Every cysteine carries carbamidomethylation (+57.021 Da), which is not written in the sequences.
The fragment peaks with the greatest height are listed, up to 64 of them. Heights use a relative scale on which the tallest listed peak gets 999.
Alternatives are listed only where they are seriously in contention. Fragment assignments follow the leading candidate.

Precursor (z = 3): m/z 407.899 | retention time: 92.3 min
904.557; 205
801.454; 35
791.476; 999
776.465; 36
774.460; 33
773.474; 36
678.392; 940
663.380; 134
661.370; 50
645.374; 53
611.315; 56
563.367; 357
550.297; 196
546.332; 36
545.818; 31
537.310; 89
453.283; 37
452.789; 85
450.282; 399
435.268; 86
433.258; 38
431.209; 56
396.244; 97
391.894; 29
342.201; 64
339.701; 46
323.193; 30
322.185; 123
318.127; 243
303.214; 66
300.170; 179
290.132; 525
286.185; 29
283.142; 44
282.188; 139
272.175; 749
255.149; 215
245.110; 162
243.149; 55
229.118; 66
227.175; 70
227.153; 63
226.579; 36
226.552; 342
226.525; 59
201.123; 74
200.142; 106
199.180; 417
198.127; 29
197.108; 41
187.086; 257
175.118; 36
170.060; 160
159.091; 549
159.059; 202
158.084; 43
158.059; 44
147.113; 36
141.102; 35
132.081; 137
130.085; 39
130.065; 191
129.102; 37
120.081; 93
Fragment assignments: 147.11 (y1 +K), 303.21 (y2 +R), 450.28 (y3 +F), 563.37 (y4 +I), 282.19 (y4++), 678.39 (y5 +D), 339.70 (y5++), 791.48 (y6 +I), 396.24 (y6++), 904.56 (y7 +I), 452.79 (y7++), 545.82 (y8++ +W), 318.13 (b2 +MW), 431.21 (b3 +I), 129.10 (y1-H2O), 130.09 (y1-NH3), 286.19 (y2-NH3), 433.26 (y3-NH3), 546.33 (y4-NH3), 661.37 (y5-NH3), 773.47 (y6-H2O), 774.46 (y6-NH3), 537.31 (y8-NH3++), 290.13 (a2), 199.18 (int. II-CO), 201.12 (int. ID-CO), 227.18 (int. II), 229.12 (int. ID), 272.18 (int. WI-CO), 300.17 (int. WI), 342.20 (int. IID), 120.08 (imm. F), 159.09 (imm. W)
Sequence: MWIIDIFRK, probability 0.99
Mods: none
Molecular formula: C59H92N14O12S
Intensity explained: 69%
Bond coverage: 8 of 8
Protein: Bacterial trigger factor protein (TF) C-terminus (Ferpe_2037, H9UEZ1)
Protein positions: 1-9
Precursor neutral mass: 1220.675 Da
Residues whose order the peaks leave open: none

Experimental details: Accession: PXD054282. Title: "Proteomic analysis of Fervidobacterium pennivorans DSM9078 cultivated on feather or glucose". Organism(s): Fervidobacterium pennivorans DSM 9078. Proteolytic enzyme: trypsin. Run on Orbitrap Exploris 480.